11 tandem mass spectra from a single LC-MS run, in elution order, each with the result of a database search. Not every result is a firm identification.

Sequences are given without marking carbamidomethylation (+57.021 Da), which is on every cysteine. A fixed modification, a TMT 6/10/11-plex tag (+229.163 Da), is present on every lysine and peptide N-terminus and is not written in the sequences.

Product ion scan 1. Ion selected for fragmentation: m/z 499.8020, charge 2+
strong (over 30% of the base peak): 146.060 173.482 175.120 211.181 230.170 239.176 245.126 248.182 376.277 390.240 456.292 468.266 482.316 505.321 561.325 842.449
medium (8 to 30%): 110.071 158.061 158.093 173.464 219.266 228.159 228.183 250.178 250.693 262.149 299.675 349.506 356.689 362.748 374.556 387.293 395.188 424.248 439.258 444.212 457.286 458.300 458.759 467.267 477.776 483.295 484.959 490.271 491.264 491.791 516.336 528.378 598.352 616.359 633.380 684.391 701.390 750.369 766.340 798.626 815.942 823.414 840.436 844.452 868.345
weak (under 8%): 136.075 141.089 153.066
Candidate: none found
Precursor neutral mass: 997.589 Da

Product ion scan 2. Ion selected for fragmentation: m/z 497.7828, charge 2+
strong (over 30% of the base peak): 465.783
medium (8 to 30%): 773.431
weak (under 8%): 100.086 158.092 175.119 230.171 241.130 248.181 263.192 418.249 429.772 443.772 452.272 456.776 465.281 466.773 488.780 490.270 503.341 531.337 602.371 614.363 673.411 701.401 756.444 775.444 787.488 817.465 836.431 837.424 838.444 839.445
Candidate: STLAAM(+15.99)R
Probability correct: 85%
Precursor mass error: +3.1 ppm | Bonds covered: 5 of 6 | Precursor neutral mass: 993.551 Da
Fragment matches:
y1: 175.12
b2: 418.25
b3: 531.34
b4: 602.37
b5: 673.41
y1-NH3: 158.09
y6-CH4SO: 614.36
b6-CH4SO: 756.44
a3: 503.34
precursor-CH4SO²⁺: 465.78
precursor-H2O²⁺: 488.78
intact tag: 230.17

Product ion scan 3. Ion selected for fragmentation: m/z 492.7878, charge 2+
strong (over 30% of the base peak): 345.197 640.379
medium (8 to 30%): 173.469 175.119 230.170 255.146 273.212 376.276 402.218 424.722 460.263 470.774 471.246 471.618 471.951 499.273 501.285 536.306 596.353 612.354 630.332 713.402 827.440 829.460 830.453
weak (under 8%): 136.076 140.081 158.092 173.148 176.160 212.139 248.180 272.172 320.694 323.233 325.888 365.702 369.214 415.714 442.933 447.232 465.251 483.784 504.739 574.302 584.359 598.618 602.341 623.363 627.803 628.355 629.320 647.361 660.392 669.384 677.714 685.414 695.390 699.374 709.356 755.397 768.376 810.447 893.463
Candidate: DPGLTPR
Probability correct: 55%
Precursor neutral mass: 983.561 Da
Fragment matches:
y1: 175.12
y2: 272.17
y6: 640.38
y6²⁺: 320.69
b1: 345.20
b3: 499.27
b4: 612.35
b5: 713.40
y1-NH3: 158.09
y2-NH3: 255.15
b5-H2O: 695.39
a4: 584.36
precursor-H2O²⁺: 483.78
internal PGLT: 369.21
intact tag: 230.17

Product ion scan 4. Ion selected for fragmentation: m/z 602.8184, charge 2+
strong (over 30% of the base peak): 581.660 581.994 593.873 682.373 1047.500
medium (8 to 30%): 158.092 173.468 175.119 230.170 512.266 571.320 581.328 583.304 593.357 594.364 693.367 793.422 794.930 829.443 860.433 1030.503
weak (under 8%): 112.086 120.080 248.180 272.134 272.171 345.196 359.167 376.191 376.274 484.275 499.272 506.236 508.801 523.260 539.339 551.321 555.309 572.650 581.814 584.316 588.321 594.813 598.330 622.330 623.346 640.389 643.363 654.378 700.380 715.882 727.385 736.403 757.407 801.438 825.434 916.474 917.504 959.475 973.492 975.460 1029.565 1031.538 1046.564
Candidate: DNALGCVAR
Probability correct: 50%
Competing matches: GAPTSWSNR (15%)
More than one sequence is compatible with the scan.
Precursor neutral mass: 1203.622 Da
Fragment matches (best match):
y1: 175.12
y8: 860.43
b1: 345.20
b4: 643.36
b5: 700.38
b7: 959.48
b8: 1030.50
y1-NH3: 158.09
b3-H2O: 512.27
b5-H2O: 682.37
imm R-NH3: 112.09
intact tag: 230.17

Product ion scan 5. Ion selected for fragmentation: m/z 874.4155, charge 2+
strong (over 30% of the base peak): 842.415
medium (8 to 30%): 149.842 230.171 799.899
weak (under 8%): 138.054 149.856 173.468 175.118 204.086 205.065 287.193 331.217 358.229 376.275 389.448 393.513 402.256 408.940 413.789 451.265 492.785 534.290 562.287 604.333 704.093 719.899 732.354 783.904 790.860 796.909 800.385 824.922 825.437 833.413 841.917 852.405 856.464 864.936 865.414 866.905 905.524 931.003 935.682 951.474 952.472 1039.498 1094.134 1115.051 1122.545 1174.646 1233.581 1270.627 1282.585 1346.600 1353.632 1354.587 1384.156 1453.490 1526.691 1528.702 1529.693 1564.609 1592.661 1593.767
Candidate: TACM(+15.99)SPTSSELYR
Probability correct: 75%
Precursor neutral mass: 1746.816 Da
Fragment matches:
y1: 175.12
y3: 451.27
y8: 952.47
y9: 1039.50
b1: 331.22
b2: 402.26
b3: 562.29
y10-CH4SO: 1122.55
b5-CH4SO: 732.35
a3: 534.29
precursor-CH4SO²⁺: 842.42
precursor-H2O²⁺: 865.41
intact tag: 230.17

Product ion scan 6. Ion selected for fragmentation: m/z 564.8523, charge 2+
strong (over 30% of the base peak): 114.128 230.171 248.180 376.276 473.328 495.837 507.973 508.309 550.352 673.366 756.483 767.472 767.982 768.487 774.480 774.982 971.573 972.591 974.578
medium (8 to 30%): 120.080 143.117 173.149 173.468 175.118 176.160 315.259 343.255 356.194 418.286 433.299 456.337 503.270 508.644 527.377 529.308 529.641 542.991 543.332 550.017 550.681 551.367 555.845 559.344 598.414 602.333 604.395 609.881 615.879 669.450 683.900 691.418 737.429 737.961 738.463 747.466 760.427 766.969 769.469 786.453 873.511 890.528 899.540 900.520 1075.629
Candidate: LLAAASPTR
Probability correct: 90%
Precursor mass error: +3.1 ppm | Bonds covered: 7 of 8 | Precursor neutral mass: 1127.690 Da
Fragment matches:
y1: 175.12
y6: 602.33
y7: 673.37
y8: 786.45
b1: 343.26
b2: 456.34
b3: 527.38
b4: 598.41
b5: 669.45
b6: 756.48
y3-NH3: 356.19
a1: 315.26
precursor-H2O²⁺: 555.85
intact tag: 230.17

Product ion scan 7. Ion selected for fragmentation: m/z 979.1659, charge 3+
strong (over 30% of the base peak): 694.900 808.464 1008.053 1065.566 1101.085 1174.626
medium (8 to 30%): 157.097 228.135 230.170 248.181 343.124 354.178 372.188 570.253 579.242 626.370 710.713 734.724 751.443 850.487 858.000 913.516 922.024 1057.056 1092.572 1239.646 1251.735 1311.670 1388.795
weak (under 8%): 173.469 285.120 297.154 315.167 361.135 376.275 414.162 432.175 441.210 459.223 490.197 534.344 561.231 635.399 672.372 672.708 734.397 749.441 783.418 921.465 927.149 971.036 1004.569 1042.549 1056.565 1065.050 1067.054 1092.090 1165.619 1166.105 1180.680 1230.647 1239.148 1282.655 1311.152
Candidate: not identified
Precursor neutral mass: 2934.476 Da

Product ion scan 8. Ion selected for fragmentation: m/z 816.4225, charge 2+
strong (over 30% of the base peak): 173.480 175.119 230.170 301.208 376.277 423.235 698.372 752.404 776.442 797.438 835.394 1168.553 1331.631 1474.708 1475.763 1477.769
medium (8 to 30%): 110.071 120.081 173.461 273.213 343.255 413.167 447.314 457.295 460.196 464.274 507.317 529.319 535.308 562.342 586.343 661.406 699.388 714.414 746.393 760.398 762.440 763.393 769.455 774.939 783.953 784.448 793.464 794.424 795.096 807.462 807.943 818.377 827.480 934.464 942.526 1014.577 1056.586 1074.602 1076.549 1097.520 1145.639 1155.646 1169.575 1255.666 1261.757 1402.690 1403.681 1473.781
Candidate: AYAYVPAEDTFR
Probability correct: 80%
Precursor neutral mass: 1630.830 Da
Fragment matches:
y1: 175.12
y3: 423.24
y7: 835.39
y8: 934.46
y9: 1097.52
y10: 1168.55
y11: 1331.63
b1: 301.21
b2: 464.27
b3: 535.31
b4: 698.37
b5: 797.44
y7-NH3: 818.38
a1: 273.21
a3: 507.32
internal PAED: 413.17
imm F: 120.08
intact tag: 230.17

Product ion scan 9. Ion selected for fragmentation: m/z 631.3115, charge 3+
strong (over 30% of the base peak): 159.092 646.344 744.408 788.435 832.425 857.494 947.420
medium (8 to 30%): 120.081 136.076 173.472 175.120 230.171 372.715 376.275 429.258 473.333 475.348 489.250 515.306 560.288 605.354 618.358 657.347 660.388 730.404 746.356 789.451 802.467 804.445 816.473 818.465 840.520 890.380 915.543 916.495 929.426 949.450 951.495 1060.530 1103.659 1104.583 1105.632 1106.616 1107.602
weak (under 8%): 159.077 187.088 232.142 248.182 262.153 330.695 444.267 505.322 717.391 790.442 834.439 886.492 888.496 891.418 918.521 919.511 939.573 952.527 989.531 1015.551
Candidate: DVAMWLGGSDAAQEGR
Probability correct: 99%
Precursor mass error: +1.6 ppm | Bonds covered: 10 of 15 | Precursor neutral mass: 1890.913 Da
Fragment matches:
y1: 175.12
y2: 232.14
y4: 489.25
y5: 560.29
y7: 746.36
y10: 947.42
b2: 444.27
b3: 515.31
b4: 646.34
b5: 832.43
y10-H2O: 929.43
imm W: 159.09
intact tag: 230.17

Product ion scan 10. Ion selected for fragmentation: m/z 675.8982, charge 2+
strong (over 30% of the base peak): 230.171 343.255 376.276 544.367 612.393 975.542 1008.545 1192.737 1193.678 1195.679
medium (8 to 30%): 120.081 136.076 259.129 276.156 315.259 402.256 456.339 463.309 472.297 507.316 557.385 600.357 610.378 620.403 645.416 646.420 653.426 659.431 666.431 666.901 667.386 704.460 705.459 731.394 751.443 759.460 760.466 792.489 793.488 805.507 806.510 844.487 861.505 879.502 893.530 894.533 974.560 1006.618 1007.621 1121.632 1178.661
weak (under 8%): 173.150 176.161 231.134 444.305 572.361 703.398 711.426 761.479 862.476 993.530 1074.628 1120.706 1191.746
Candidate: LEQMLMK
Probability correct: 99%
Precursor mass error: +0.1 ppm | Bonds covered: 6 of 6 | Precursor neutral mass: 1349.782 Da
Fragment matches:
y1: 376.28
y2: 507.32
y3: 620.40
y4: 751.44
y5: 879.50
y6: 1008.55
b1: 343.26
b2: 472.30
b3: 600.36
b4: 731.39
b5: 844.49
y5-NH3: 862.48
a1: 315.26
a2: 444.31
a3: 572.36
a4: 703.40
precursor-H2O²⁺: 666.90
precursor-NH3²⁺: 667.39
intact tag: 230.17

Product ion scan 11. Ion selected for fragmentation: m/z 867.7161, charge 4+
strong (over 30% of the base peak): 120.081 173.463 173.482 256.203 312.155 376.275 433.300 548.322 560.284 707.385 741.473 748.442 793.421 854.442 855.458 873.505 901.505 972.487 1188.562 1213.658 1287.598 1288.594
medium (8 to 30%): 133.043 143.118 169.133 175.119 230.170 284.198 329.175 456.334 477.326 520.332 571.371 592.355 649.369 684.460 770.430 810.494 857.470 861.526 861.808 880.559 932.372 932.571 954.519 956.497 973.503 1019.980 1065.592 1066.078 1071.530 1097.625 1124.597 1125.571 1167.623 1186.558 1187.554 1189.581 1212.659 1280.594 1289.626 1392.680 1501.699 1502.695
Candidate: not identified
Precursor neutral mass: 3466.835 Da

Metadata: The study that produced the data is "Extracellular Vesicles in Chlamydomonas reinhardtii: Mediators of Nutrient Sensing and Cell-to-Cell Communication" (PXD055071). Biological source: Chlamydomonas reinhardtii. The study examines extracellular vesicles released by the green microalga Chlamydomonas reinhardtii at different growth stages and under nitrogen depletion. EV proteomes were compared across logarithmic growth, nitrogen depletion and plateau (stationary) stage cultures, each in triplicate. The sample: material: extracellular vesicles from culture medium. Protein cleavage by trypsin. The peptide ions were fragmented by HCD; the mass spectrometer was Orbitrap Fusion.